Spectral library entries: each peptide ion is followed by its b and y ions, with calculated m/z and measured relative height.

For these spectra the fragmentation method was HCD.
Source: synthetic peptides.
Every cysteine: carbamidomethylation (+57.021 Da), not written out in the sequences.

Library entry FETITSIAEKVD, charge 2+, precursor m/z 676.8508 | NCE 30
134.04 <12> = y1
233.11 <20> = y2
277.12 <100> = b2
361.21 <36> = y3
378.17 <63> = b3
490.25 <26> = y4
491.25 <11> = b4
561.29 <40> = y5
592.30 <6> = b5
610.33 <5> = b11²⁺
674.37 <17> = y6
679.33 <7> = b6
761.40 <42> = y7
792.41 <4> = b7
862.45 <86> = y8
863.45 <28> = b8
975.54 <24> = y9
992.49 <7> = b9
1076.58 <47> = y10
1205.63 <5> = y11

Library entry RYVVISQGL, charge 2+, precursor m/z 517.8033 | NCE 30
132.10 <27> = y1
189.12 <56> = y2
316.20 <8> = b5²⁺
317.18 <9> = y3
359.72 <6> = b6²⁺
404.21 <10> = y4
419.24 <14> = b3
423.75 <1> = b7²⁺
452.26 <12> = b8²⁺
517.30 <43> = y5
518.31 <100> = b4
631.39 <93> = b5
718.42 <33> = b6
846.48 <51> = b7
903.50 <23> = b8

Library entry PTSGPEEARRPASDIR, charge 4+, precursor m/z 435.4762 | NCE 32
175.12 <9> = y1
199.11 <7> = b2
288.20 <100> = y2
343.16 <2> = b4
347.87 <9> = y9³⁺
390.88 <4> = y10³⁺
466.25 <5> = y12³⁺
484.57 <3> = b14³⁺
485.26 <11> = y13³⁺
490.26 <1> = y4
514.27 <66> = y14³⁺
521.30 <2> = y9²⁺
547.95 <93> = y15³⁺
561.30 <1> = y5
658.35 <7> = y6
727.38 <2> = y13²⁺
770.89 <1> = y14²⁺

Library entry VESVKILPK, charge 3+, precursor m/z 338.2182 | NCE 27
147.11 <30> = y1
229.12 <22> = b2
244.17 <100> = y2
299.72 <11> = y5²⁺
316.15 <7> = b3
349.25 <5> = y6²⁺
357.25 <31> = y3
392.77 <55> = y7²⁺
457.29 <59> = y8²⁺
470.33 <20> = y4
598.43 <33> = y5
656.40 <6> = b6
697.50 <14> = y6
784.53 <5> = y7

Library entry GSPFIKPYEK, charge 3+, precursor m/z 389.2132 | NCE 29
145.06 <38> = b2
147.11 <60> = y1
268.64 <14> = y4²⁺
276.16 <27> = y2
332.69 <3> = y5²⁺
389.23 <65> = y6²⁺
439.22 <14> = y3
462.76 <41> = y7²⁺
511.29 <25> = y8²⁺
536.27 <100> = y4
664.37 <49> = y5
777.45 <27> = y6
924.52 <18> = y7

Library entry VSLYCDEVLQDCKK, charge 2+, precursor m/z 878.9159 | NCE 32
147.11 <6> = y1
187.11 <31> = b2
275.21 <15> = y2
300.19 <22> = b3
435.24 <64> = y3
463.26 <7> = b4
550.27 <54> = y4
647.79 <33> = y10²⁺
678.32 <53> = y5
729.32 <82> = y11²⁺
785.87 <36> = y12²⁺
791.41 <100> = y6
829.38 <33> = y13²⁺
867.36 <16> = b7
890.48 <48> = y7
966.42 <7> = b8
1019.52 <46> = y8
1134.55 <75> = y9
1294.58 <100> = y10
1457.64 <43> = y11

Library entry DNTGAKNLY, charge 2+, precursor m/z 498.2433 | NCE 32
182.08 <100> = y1
230.08 <62> = b2
295.17 <12> = y2
331.12 <10> = b3
383.71 <1> = y7²⁺
388.15 <5> = b4
409.21 <6> = y3
459.18 <12> = b5
537.30 <15> = y4
587.28 <9> = b6
608.34 <10> = y5
665.36 <33> = y6
701.32 <44> = b7
766.41 <20> = y7
814.41 <18> = b8

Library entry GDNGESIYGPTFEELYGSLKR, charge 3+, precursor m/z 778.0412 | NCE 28
173.06 <6> = b2
175.12 <9> = y1
287.10 <5> = b3
303.21 <4> = y2
344.12 <8> = b4
362.21 <2> = y6²⁺
416.30 <2> = y3
473.16 <5> = b5
483.27 <1> = y8²⁺
503.33 <5> = y4
560.19 <2> = b6
560.35 <22> = y5
621.33 <5> = y10²⁺
671.85 <1> = y11²⁺
720.38 <44> = y12²⁺
723.41 <25> = y6
748.89 <87> = y13²⁺
830.42 <100> = y14²⁺
836.50 <14> = y7
886.96 <17> = y15²⁺
930.48 <38> = y16²⁺
965.54 <17> = y8
995.00 <6> = y17²⁺
1023.51 <8> = y18²⁺
1094.58 <18> = y9
1241.65 <11> = y10
1342.70 <5> = y11
1439.75 <7> = y12
1496.77 <10> = y13
1659.84 <4> = y14

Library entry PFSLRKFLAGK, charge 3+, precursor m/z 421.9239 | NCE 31
147.11 <16> = y1
204.13 <22> = y2
245.13 <7> = b2
268.17 <4> = y5²⁺
275.17 <17> = y3
332.16 <2> = b3
388.26 <5> = y4
438.76 <3> = b7²⁺
466.81 <5> = y8²⁺
495.30 <5> = b8²⁺
510.32 <55> = y9²⁺
530.82 <3> = b9²⁺
535.32 <3> = y5
559.33 <6> = b10²⁺
583.86 <100> = y10²⁺
663.42 <2> = y6
989.59 <3> = b8
1019.64 <4> = y9
1166.70 <2> = y10

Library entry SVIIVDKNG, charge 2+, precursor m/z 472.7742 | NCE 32
187.11 <100> = b2
190.08 <6> = y2
300.19 <42> = b3
318.18 <35> = y3
323.18 <2> = y6²⁺
379.72 <2> = y7²⁺
413.28 <6> = b4
433.20 <51> = y4
532.27 <93> = y5
645.36 <55> = y6
758.44 <29> = y7